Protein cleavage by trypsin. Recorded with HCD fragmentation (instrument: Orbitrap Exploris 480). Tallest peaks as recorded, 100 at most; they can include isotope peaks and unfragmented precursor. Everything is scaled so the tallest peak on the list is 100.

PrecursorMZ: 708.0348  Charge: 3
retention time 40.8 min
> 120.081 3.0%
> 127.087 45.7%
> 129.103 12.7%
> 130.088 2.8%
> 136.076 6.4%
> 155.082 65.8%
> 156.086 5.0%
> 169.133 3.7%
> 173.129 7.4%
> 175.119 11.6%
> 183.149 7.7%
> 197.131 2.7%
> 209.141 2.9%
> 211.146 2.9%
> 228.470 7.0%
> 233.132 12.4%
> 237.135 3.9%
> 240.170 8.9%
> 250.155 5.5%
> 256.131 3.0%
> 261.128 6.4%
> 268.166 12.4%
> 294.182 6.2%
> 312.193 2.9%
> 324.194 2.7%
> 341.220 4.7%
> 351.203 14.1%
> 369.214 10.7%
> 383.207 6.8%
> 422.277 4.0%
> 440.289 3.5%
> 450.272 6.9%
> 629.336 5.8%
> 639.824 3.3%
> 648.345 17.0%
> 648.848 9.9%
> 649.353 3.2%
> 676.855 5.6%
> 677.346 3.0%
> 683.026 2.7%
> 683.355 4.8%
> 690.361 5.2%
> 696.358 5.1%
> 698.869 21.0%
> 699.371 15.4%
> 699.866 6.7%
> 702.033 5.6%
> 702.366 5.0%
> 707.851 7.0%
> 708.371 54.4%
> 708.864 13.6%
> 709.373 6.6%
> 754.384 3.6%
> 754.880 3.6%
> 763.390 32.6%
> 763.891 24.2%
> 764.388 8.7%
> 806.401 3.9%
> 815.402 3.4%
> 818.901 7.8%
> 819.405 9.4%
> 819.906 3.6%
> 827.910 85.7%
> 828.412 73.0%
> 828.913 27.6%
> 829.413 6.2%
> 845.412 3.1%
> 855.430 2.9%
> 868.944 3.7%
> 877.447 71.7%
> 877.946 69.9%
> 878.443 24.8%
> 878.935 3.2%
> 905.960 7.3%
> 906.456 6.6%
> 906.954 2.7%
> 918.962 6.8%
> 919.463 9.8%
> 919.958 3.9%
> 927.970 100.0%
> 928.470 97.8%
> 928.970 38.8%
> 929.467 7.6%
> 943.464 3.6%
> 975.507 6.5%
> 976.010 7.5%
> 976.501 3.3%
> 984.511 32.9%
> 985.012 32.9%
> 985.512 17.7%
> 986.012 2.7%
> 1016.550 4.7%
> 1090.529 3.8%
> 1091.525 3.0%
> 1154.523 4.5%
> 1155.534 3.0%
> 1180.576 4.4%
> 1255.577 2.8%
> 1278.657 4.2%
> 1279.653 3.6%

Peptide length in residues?
19 residues long.

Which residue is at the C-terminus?
R, arginine.

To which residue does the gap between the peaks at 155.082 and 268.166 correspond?
A difference of 113.084 is observed; it matches leucine or isoleucine (L/I), residue mass 113.084.

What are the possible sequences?
GPLTVEETPRVQGETQPQR [99%]

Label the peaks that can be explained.
a2+	127.087
b2+	155.082
b2+ isotope	156.086
y1+	175.119
int PL-CO	183.149
int PL	211.146
a3+	240.170
b3-H2O+	250.155
b3+	268.166
int PLT-H2O	294.182
int PLT	312.193
a4+	341.220
b4-H2O+	351.203
b4+	369.214
y3-NH3+	383.207
b5-H2O+	450.272
y5+	629.336
y11++	648.345
y11++ isotope	648.848
y11++ 2nd isotope	649.353
y12-NH3++	690.361
y12++	698.869
y12++ isotope	699.371
p-H2O+++	702.033
p-H2O+++ isotope	702.366
y13-H2O++	754.384
y13-H2O++ isotope	754.880
y13++	763.390
y13++ isotope	763.891
y13++ 2nd isotope	764.388
y7+	815.402
y14-H2O++	818.901
y14-NH3++	819.405
y14-NH3++ isotope	819.906
y14++	827.910
y14++ isotope	828.412
y14++ 2nd isotope	828.913
y14++ 3rd isotope	829.413
y15++	877.447
y15++ isotope	877.946
y15++ 2nd isotope	878.443
y16-H2O++	918.962
y16-NH3++	919.463
y16-NH3++ isotope	919.958
y16++	927.970
y16++ isotope	928.470
y16++ 2nd isotope	928.970
y16++ 3rd isotope	929.467
y8+	943.464
y17-H2O++	975.507
y17-H2O++ isotope	976.010
y17++	984.511
y17++ isotope	985.012
y17++ 2nd isotope	985.512
y17++ 3rd isotope	986.012
y11-NH3+	1278.657
y11-NH3+ isotope	1279.653

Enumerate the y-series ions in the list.
y1, y5, y7, y8, y11, y12, y13, y14, y15, y16 and y17.